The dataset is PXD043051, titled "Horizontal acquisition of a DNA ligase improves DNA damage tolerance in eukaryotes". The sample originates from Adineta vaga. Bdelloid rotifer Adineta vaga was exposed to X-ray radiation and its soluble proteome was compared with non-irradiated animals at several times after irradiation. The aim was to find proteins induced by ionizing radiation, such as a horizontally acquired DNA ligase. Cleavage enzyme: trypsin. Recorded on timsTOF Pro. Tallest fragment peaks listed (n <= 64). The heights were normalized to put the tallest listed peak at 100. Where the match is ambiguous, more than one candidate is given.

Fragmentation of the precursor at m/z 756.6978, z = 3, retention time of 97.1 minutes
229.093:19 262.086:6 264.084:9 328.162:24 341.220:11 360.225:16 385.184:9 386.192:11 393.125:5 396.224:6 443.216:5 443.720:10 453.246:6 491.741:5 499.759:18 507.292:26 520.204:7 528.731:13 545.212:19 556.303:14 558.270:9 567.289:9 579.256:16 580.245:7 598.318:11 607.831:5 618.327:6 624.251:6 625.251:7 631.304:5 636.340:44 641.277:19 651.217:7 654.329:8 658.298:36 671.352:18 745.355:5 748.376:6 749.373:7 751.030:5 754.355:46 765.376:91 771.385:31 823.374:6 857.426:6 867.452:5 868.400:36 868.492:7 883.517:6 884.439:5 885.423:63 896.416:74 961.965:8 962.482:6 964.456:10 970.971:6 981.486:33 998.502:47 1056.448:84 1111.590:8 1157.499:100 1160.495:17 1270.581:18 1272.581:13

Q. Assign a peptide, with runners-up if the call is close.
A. NNVGC(cam)LLNLLTC(cam)MEEFNVK, near certain

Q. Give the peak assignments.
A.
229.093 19 b2
262.086 6 internal-TC(cam)
264.084 9 ?
328.162 24 b3
341.220 11 internal-LLN
360.225 16 y3
385.184 9 b4
386.192 11 ?
393.125 5 internal-TC(cam)M
396.224 6 ?
443.216 5 ?
443.720 10 ?
453.246 6 ?
491.741 5 ?
499.759 18 ?
507.292 26 y4
520.204 7 internal-EEFN
528.731 13 y8(2+)
545.212 19 b5
556.303 14 ?
558.270 9 ?
567.289 9 ?
579.256 16 y9(2+)
580.245 7 ?
598.318 11 ?
607.831 5 ?
618.327 6 y5-H2O
624.251 6 ?
625.251 7 ?
631.304 5 ?
636.340 44 y5
641.277 19 b6-NH3
651.217 7 ?
654.329 8 ?
658.298 36 b6
671.352 18 ?
745.355 5 ?
748.376 6 ?
749.373 7 ?
751.030 5 p-NH3(3+)
754.355 46 b7-NH3
765.376 91 y6
771.385 31 b7
823.374 6 ?
857.426 6 a8
867.452 5 ?
868.400 36 b8-NH3
868.492 7 ?
883.517 6 ?
884.439 5 ?
885.423 63 b8
896.416 74 y7
961.965 8 y16-H2O(2+)
962.482 6 ?
964.456 10 ?
970.971 6 y16(2+)
981.486 33 b9-NH3
998.502 47 b9
1056.448 84 y8
1111.590 8 b10
1157.499 100 y9
1160.495 17 ?
1270.581 18 y10
1272.581 13 ?

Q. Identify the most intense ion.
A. Assignment for m/z 1157.499: y9, i.e. the last 9 residues (TCMEEFNVK), charge 1+.

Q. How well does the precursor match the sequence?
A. With a calculated m/z of 756.6989, the error comes to -1.4 ppm.